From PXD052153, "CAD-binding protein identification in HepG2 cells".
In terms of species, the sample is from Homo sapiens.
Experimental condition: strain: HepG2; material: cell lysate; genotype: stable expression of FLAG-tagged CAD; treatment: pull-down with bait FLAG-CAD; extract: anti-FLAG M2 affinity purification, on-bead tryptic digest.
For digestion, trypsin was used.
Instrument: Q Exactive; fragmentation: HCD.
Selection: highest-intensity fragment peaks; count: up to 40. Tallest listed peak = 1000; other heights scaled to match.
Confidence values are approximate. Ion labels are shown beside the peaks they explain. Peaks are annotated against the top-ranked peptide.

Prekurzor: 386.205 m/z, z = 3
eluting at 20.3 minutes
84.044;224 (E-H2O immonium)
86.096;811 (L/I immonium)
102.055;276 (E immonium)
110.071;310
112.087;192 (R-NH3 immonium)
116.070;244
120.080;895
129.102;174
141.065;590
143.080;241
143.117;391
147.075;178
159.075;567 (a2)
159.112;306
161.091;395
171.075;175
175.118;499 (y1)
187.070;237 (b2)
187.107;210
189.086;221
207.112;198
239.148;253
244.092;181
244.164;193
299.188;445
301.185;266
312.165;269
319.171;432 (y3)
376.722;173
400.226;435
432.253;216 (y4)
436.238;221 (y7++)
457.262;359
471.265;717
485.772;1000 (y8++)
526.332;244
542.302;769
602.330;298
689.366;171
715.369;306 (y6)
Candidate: GEVRPE[Carbamidomethyl]LGSR (confidence 70%)